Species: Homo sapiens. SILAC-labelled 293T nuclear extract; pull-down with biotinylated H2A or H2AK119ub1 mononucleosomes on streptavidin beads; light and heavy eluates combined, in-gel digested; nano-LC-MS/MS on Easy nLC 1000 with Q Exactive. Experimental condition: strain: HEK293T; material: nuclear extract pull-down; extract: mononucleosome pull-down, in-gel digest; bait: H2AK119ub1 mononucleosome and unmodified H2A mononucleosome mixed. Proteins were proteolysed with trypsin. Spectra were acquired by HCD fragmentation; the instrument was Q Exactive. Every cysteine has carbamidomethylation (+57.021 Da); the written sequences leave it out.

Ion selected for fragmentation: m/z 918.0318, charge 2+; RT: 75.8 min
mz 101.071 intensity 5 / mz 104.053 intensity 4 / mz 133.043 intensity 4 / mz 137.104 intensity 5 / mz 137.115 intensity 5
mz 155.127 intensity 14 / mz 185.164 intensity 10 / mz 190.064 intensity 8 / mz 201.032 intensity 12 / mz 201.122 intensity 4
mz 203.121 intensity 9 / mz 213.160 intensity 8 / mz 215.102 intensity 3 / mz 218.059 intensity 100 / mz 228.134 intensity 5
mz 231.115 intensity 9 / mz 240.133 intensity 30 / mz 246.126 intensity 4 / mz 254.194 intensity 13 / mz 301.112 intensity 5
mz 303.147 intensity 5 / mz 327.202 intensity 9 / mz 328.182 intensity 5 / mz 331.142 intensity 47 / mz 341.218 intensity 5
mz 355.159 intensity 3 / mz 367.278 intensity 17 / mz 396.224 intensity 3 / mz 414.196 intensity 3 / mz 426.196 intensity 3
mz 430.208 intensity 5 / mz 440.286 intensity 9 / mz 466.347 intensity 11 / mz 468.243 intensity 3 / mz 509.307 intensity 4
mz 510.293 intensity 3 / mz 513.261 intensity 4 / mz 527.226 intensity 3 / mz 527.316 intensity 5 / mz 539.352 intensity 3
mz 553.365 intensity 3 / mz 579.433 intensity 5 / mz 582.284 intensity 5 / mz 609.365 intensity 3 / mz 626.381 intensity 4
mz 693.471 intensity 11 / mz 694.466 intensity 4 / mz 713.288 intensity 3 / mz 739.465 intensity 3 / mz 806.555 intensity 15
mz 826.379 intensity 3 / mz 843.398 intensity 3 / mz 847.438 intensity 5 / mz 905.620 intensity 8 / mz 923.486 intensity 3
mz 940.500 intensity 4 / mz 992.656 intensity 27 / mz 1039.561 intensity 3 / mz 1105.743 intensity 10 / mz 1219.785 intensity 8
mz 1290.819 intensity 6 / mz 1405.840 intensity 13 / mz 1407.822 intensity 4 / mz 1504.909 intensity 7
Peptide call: GCIVDANLSVLNLVIVK[+8.0142]
Estimated confidence: very strong, 99%
Mods: a heavy SILAC label on K17
Chemical formula: C75[13C]6H143N19[15N]2O24S
Monoisotopic mass: 1834.0478 Da
Bonds covered: 15 of 16
Source protein: Small ribosomal subunit protein eS6 (RPS6, P62753)
Taxon: Homo sapiens
Stretches of unproven order: G1-C2
Fragment ions:
218.059,b2
331.142,b3
992.656,y9
367.278,y3
806.555,y7
155.127,y1
254.194,y2
1405.840,y13
693.471,y6
466.347,y4
185.164,internal-IV-CO
1105.743,y10
440.286,internal-VLNL
327.202,internal-VLN
213.160,internal-IV
905.620,y8
190.064,a2
1219.785,y11
1504.909,y14
1290.819,y12
579.433,y5
430.208,b4
228.134,internal-NL
303.147,a3
301.112,internal-DAN
137.115,y1-H2O
341.218,internal-LNL
133.043,Imm-C(cam)
201.122,internal-LS
414.196,internal-DANL
713.288,b7-NH3
843.398,b8
527.226,b5-H2O
826.379,b8-NH3
215.102,internal-VD